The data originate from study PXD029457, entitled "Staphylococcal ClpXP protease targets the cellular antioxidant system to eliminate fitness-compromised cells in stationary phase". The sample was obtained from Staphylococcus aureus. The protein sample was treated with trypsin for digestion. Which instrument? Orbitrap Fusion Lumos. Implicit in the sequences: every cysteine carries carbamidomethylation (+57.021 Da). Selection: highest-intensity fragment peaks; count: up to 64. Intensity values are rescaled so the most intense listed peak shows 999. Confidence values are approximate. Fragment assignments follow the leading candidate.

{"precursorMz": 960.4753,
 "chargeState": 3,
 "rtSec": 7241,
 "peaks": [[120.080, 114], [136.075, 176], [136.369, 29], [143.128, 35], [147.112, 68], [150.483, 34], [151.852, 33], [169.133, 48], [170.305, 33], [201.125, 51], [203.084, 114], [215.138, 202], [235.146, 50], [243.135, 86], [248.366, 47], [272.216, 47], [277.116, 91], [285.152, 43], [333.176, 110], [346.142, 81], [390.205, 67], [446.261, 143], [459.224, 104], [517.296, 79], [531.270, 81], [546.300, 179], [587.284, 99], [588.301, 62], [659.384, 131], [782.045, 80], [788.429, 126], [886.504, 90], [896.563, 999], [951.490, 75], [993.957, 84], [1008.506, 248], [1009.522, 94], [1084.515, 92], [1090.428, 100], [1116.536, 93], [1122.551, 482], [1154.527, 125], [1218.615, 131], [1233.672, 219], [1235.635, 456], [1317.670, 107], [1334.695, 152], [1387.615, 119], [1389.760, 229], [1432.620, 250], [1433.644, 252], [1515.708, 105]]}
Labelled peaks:
y6 546.30
y7 659.38
y8 788.43
y9 951.49
y10 1008.51
y11 1122.55
y12 1235.64
y13 1334.70
b12 1154.53
b14 1432.62
y12-NH3 1218.62
y13-NH3 1317.67
imm. Y 136.08
Top candidate: LGTAPEEAEANAYDIVLNGYELGGGSIR - 90%
Modified residues: none | Chemical formula: C125H195N33O45 | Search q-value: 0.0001 | From protein: Aspartate--tRNA ligase (aspS, P67014) | Protein's organism: Staphylococcus aureus | Precursor neutral mass: 2878.404 Da